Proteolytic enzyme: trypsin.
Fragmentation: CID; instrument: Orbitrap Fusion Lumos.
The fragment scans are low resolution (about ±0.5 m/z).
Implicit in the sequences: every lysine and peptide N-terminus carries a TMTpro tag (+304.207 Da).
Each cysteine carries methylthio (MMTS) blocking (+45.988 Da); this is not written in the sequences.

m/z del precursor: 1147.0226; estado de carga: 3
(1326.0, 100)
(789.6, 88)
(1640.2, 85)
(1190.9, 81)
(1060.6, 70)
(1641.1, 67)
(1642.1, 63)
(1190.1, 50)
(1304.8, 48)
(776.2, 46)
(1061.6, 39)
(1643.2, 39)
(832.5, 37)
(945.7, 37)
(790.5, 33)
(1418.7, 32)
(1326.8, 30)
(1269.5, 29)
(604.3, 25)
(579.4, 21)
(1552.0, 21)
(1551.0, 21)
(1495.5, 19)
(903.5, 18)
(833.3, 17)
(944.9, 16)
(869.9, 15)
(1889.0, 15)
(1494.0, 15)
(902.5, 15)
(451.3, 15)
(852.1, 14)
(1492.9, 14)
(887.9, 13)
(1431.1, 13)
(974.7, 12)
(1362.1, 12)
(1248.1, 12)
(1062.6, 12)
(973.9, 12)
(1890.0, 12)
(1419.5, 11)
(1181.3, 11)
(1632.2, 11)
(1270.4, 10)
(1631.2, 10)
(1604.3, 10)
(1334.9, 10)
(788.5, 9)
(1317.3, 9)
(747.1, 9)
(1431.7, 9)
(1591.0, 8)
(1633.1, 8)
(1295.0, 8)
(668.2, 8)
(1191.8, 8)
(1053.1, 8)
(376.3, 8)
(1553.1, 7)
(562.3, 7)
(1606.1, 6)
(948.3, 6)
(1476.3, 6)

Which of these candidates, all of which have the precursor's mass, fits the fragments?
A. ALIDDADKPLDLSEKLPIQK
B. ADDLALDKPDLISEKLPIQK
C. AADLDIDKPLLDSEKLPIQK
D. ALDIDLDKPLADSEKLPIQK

Best fit: D
The number of matched b and y ions is 20 for A, 18 for B, 20 for C and 29 for D.

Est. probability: 0.99
What each peak is: b1 = 376.3 | y1 = 451.3 | y2-NH3 = 562.3 | y2 = 579.4 | b3 = 604.3 | y6^2+ = 668.2 | b8^2+ = 747.1 | y8^2+ = 776.2 | y4 = 789.6 | y4 isotope = 790.5 | b5 = 832.5 | b5 isotope = 833.3 | b10^2+ = 852.1 | y15^3+ = 869.9 | b11^2+ = 887.9 | y5 = 902.5 | b12^2+ = 944.9 | y12^2+ = 973.9 | b14^2+ = 1053.1 | b7 = 1060.6 | b7 isotope = 1061.6 | y13-H2O^2+ = 1181.3 | y13^2+ = 1190.1 | y14^2+ = 1248.1 | b15^2+ = 1269.5 | b16^2+ = 1326.0 | y6 = 1334.9 | y16^2+ = 1362.1 | y17^2+ = 1418.7 | b18^2+ = 1431.1 | y18^2+ = 1476.3 | b8 = 1492.9 | b8 isotope = 1494.0 | y8 = 1551.0 | y8 isotope = 1552.0 | b12 = 1889.0 | b12 isotope = 1890.0